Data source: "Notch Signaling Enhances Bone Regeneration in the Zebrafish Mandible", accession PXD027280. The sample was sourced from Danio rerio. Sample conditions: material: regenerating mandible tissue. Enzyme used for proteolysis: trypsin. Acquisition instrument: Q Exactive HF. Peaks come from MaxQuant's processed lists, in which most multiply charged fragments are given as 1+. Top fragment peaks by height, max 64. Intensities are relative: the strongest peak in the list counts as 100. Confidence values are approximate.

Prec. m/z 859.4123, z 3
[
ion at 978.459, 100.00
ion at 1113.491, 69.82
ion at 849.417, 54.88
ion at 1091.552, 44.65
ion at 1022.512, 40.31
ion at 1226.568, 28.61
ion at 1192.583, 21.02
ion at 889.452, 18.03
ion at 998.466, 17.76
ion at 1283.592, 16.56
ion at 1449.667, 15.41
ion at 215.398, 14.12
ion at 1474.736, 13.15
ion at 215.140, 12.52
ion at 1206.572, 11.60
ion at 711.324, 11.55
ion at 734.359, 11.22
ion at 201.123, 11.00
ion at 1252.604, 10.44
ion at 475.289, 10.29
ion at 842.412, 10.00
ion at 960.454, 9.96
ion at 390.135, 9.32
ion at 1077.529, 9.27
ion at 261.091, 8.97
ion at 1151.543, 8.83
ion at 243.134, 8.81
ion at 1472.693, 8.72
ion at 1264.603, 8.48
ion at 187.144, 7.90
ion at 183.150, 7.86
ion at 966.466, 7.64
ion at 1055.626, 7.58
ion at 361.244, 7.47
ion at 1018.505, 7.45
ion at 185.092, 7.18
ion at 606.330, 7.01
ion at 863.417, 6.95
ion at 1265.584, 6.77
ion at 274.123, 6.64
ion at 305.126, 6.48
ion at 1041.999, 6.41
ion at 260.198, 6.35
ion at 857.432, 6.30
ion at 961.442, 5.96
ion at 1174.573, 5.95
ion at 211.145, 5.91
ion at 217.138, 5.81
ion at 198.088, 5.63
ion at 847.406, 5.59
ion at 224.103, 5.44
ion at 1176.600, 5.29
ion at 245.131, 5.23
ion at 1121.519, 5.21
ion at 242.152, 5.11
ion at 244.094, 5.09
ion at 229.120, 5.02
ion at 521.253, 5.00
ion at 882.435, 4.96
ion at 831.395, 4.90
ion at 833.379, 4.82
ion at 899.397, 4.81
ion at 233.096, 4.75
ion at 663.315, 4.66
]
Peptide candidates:
#1 MEEIAHSTVDLGTTLEDQMNTLK	very strong, 99%
Modified residues: none
Molecular formula: C107H178N28O41S2
Intensity explained: 63%
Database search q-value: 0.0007
Protein's organism: Danio rerio
Observed mass: 2575.215 Da
Interpreted peaks:
[
ion at 978.459, 100.00 [y8]
ion at 1113.491, 69.82 [b10]
ion at 849.417, 54.88 [y7]
ion at 1091.552, 44.65 [y9]
ion at 1022.512, 40.31 [?]
ion at 1226.568, 28.61 [b11]
ion at 1192.583, 21.02 [y10]
ion at 889.452, 18.03 [?]
ion at 998.466, 17.76 [b9]
ion at 1283.592, 16.56 [b12]
ion at 1449.667, 15.41 [?]
ion at 215.398, 14.12 [?]
ion at 1474.736, 13.15 [?]
ion at 215.140, 12.52 [int TL]
ion at 1206.572, 11.60 [b22-18(2+)]
ion at 711.324, 11.55 [b6]
ion at 734.359, 11.22 [?]
ion at 201.123, 11.00 [int TV]
ion at 1252.604, 10.44 [?]
ion at 475.289, 10.29 [y4]
ion at 842.412, 10.00 [?]
ion at 960.454, 9.96 [y8-18]
ion at 390.135, 9.32 [b3]
ion at 1077.529, 9.27 [?]
ion at 261.091, 8.97 [b2]
ion at 1151.543, 8.83 [?]
ion at 243.134, 8.81 [int EI]
ion at 1472.693, 8.72 [?]
ion at 1264.603, 8.48 [?]
ion at 187.144, 7.90 [int TL-28]
ion at 183.150, 7.86 [?]
ion at 966.466, 7.64 [?]
ion at 1055.626, 7.58 [?]
ion at 361.244, 7.47 [y3]
ion at 1018.505, 7.45 [?]
ion at 185.092, 7.18 [?]
ion at 606.330, 7.01 [y5]
ion at 863.417, 6.95 [?]
ion at 1265.584, 6.77 [b12-18]
ion at 274.123, 6.64 [?]
ion at 305.126, 6.48 [?]
ion at 1041.999, 6.41 [?]
ion at 260.198, 6.35 [y2]
ion at 857.432, 6.30 [?]
ion at 961.442, 5.96 [y8-17]
ion at 1174.573, 5.95 [y10-18]
ion at 211.145, 5.91 [?]
ion at 217.138, 5.81 [?]
ion at 198.088, 5.63 [?]
ion at 847.406, 5.59 [?]
ion at 224.103, 5.44 [?]
ion at 1176.600, 5.29 [?]
ion at 245.131, 5.23 [?]
ion at 1121.519, 5.21 [?]
ion at 242.152, 5.11 [?]
ion at 244.094, 5.09 [int DQ]
ion at 229.120, 5.02 [int DL]
ion at 521.253, 5.00 [?]
ion at 882.435, 4.96 [?]
ion at 831.395, 4.90 [y7-18]
ion at 833.379, 4.82 [?]
ion at 899.397, 4.81 [b8]
ion at 233.096, 4.75 [a2]
ion at 663.315, 4.66 [?]
]